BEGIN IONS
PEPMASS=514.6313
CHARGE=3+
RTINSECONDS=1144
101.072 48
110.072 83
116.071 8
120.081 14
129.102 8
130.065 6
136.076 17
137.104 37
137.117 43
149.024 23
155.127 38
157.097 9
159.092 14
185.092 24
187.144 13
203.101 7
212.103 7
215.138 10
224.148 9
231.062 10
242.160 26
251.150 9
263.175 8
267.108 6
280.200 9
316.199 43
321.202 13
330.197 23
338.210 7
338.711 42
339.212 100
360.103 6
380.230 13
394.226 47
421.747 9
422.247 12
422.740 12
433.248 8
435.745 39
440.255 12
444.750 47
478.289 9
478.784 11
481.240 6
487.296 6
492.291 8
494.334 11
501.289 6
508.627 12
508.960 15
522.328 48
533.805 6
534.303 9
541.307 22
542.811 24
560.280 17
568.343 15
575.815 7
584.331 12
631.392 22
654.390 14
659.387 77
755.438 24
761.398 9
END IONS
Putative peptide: LR(+10.01)IEHQTITTPSK(+8.01) (confidence 99%)
Mods: a heavy SILAC label on R2 and a heavy SILAC label on K13; Elemental formula: C54[13C]12H114N14[15N]6O21; Calculated mass: 1540.8692 Da; Intensity explained: 69%; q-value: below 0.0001; Species: Homo sapiens; Neutral mass: 1540.872 Da
Ion assignments: 339.212 y3, 110.072 immonium H, 659.387 b5, 522.328 b4, 101.072 immonium Q, 444.750 b7^2, 394.226 b6^2, 137.117 y1-H2O, 435.745 b7-H2O^2, 155.127 y1, 242.160 y2, 755.438 y7, 185.092 internal PS, 542.811 b9-H2O^2, 330.197 b5^2, 541.307 y5, 631.392 a5, 508.960 p-NH3^3, 654.390 y6, 321.202 y3-H2O, 187.144 internal TI-CO, 508.627 p-H2O^3, 422.247 y4-H2O, 494.334 a4, 215.138 internal TI, 157.097 internal PS-CO, 280.200 b2, 224.148 y2-H2O, 492.291 b8-H2O^2, 433.248 y8-H2O^2, 263.175 b2-NH3, 203.101 internal TT, 267.108 internal EH, 501.289 b8^2

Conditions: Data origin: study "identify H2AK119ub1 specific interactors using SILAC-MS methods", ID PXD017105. Sample origin: Homo sapiens. The sample: strain: HEK293T; material: nuclear extract pull-down; extract: mononucleosome pull-down, in-gel digest; bait: H2AK119ub1 mononucleosome and unmodified H2A mononucleosome mixed. Proteolysis: trypsin. Fragmentation was carried out by HCD, with Q Exactive as the instrument.